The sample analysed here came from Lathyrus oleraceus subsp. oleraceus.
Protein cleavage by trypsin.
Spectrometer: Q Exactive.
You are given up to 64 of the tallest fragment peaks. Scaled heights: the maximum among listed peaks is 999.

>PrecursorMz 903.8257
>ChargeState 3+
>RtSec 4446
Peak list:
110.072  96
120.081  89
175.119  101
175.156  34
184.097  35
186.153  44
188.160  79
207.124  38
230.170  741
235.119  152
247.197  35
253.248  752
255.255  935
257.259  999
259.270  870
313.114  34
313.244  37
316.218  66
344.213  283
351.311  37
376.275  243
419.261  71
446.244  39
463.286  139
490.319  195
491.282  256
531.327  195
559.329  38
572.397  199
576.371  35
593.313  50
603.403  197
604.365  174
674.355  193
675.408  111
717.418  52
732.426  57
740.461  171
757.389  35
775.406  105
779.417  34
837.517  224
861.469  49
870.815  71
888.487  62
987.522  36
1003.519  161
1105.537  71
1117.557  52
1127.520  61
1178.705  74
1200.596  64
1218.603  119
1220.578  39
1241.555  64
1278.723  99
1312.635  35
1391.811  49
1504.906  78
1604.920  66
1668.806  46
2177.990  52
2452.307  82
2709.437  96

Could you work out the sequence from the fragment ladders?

The precursor has m/z 903.8257 and charge 3+, which gives a neutral mass of 2708.455 Da.

y ladder from the C-terminus, baseline water + proton = 19.018:
y1 376.275: +357.257 = K(+229.16)
y2 490.319: +114.044 = N
y3 603.403: +113.084 = L/I
y4 740.461: +137.058 = H
y5 837.517: +97.056 = P
Last y ion to whole peptide (MH+): 1871.95 = a stretch that the mass alone does not identify

Reading from the N-terminal end, the b series starts at a proton (1.007):
b2 446.244: +445.237 = a gap consistent with C + L/I, or D + T, or E + S, after taking off the terminal +229.16
b3 559.329: +113.085 = L/I
b4 674.355: +115.026 = D
b5 775.406: +101.051 = T
b6 888.487: +113.081 = L/I
b7 1003.519: +115.032 = D
b 1117.557: +114.038 = tentatively N, or G + G
b 1218.603: +101.046 = T

From b 1218.603, y 837.517 and the neutral mass: 654.35 = a stretch that the mass alone does not identify

These steps get as far as <445.237>LDTLD<114.038>T<654.35>PHLNK(tmt), leaving the gaps open. L = Leu or Ile.

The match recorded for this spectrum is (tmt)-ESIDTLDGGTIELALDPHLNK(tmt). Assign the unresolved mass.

(tmt)-ES accounts for the 445.237 gap (calc. 445.238).
GG accounts for the 114.038 gap (calc. 114.043).
IELALD accounts for the 654.35 gap (calc. 654.359).
Its calculated mass is 2708.464 Da, and the precursor gives 2708.455.

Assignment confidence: almost certain, 98%
Interpreted peaks:
110.072: imm(H)
230.170: tag ion
376.275: y1
419.261: y5++
446.244: b2
490.319: y2
559.329: b3
603.403: y3
674.355: b4
740.461: y4
757.389: b5-H2O
775.406: b5
837.517: y5
888.487: b6
1003.519: b7
1117.557: b9
1200.596: b10-H2O
1218.603: b10